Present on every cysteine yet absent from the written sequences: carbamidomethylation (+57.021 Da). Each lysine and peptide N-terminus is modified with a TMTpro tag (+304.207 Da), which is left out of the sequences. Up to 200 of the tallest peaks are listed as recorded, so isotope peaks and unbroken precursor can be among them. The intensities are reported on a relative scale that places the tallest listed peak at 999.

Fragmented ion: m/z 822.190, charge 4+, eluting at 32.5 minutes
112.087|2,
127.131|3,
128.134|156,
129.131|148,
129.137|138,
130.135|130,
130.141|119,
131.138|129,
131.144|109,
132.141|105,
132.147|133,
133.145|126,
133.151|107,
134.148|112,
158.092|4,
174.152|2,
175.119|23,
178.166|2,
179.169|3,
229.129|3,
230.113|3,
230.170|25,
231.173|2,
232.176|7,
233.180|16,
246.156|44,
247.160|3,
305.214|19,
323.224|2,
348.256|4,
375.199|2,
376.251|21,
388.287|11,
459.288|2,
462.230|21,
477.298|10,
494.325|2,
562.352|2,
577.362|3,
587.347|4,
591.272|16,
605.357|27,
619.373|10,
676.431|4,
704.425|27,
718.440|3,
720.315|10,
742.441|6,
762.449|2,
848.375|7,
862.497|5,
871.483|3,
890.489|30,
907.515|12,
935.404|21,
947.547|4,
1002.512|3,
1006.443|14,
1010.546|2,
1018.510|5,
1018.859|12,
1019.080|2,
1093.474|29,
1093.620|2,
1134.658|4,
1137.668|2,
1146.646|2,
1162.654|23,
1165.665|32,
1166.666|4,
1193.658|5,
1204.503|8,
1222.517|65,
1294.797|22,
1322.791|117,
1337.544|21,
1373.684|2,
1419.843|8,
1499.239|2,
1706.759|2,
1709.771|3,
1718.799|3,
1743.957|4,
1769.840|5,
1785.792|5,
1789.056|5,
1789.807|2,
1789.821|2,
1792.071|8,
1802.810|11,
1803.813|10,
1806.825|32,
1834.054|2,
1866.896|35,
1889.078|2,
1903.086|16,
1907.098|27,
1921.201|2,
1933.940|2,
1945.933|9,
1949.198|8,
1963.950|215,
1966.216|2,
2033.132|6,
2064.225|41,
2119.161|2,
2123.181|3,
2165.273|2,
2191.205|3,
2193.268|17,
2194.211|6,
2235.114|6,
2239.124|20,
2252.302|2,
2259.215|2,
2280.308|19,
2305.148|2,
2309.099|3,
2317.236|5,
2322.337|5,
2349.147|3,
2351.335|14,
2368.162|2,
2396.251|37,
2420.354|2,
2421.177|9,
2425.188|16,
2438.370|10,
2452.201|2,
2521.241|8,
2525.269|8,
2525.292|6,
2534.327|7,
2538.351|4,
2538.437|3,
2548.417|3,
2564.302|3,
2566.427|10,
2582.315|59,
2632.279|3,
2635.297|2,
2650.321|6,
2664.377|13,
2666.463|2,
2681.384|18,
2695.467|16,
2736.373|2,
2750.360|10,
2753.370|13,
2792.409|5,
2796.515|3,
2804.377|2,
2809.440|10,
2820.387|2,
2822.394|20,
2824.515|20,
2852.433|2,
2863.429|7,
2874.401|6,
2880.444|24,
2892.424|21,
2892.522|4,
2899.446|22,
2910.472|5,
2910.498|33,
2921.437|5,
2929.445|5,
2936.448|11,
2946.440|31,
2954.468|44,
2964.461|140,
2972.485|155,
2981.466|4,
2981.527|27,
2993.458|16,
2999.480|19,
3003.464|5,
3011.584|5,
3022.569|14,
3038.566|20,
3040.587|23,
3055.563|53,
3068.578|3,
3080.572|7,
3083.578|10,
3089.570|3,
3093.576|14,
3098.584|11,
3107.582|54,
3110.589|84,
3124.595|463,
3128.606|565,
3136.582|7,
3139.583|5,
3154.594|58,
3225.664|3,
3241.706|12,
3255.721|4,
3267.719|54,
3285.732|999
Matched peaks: 175.119 y1+ +R, 246.156 y2+ +A, 375.199 y3+ +E, 462.230 y4+ +S, 591.272 y5+ +E, 720.315 y6+ +E, 848.375 y7+ +Q, 935.404 y8+ +S, 1006.443 y9+ +A, 1093.474 y10+ +S, 1222.517 y11+ +E, 1337.544 y12+ +D, 1769.840 y13+ +K, 1866.896 y14+ +P, 1963.950 y15+ +P, 2396.251 y16+ +K, 2525.292 y17+ +E, 2582.315 y18+ +G, 2681.384 y19+ +V, 2809.440 y20+ +Q, 2910.498 y21+ +T, 376.251 b1+ +A, 477.298 b2+ +T, 605.357 b3+ +Q, 704.425 b4+ +V, 890.489 b6+ +GE, 1322.791 b7+ +K, 1419.843 b8+ +P, 1949.198 b10+ +PK, 2064.225 b11+ +D, 2193.268 b12+ +E, 2280.308 b13+ +S, 2351.335 b14+ +A, 2438.370 b15+ +S, 2566.427 b16+ +Q, 2695.467 b17+ +E, 2824.515 b18+ +E, 3040.587 b20+ +SE, 158.092 y1-NH3+, 229.129 y2-NH3+, 1204.503 y11-H2O+, 1945.933 y15-H2O+, 2564.302 y18-H2O+, 2664.377 y19-NH3+, 2792.409 y20-NH3+, 459.288 b2-H2O+, 587.347 b3-H2O+, 2420.354 b15-H2O+, 2548.417 b16-H2O+, 3022.569 b20-H2O+, 348.256 a1+, 577.362 a3+, 676.431 a4+, 862.497 a6+, 1294.797 a7+, 1921.201 a10+, 2165.273 a12+, 2252.302 a13+, 2538.437 a16+, 2796.515 a18+, 3285.732 precursor+, 619.373 internal GEK, 718.440 internal VGEK, 742.441 internal PPKD, 871.483 internal PPKDE, 112.087 imm(R-NH3), 305.214 tag ion, 127.131 reporter ion, 128.134 reporter ion, 129.131 reporter ion, 129.137 reporter ion, 130.135 reporter ion, 130.141 reporter ion, 131.138 reporter ion, 131.144 reporter ion, 132.141 reporter ion, 132.147 reporter ion, 133.145 reporter ion, 133.151 reporter ion, 134.148 reporter ion, 247.160 y2+ M+1
ID: ATQVGEKPPKDESASQEESEAR
Confidence: 0.99
Modified residues: only the fixed ones; Elemental formula: C120[13C]21H232N32[15N]6O50

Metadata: The sample is from Rattus norvegicus. Experimental condition: material: hippocampus; time: aged (70 weeks old at start); tmt mix: ethanol gavage and water gavage rats; fraction: 22. Protein digestion was performed with trypsin. MS/MS acquired on Q Exactive HF.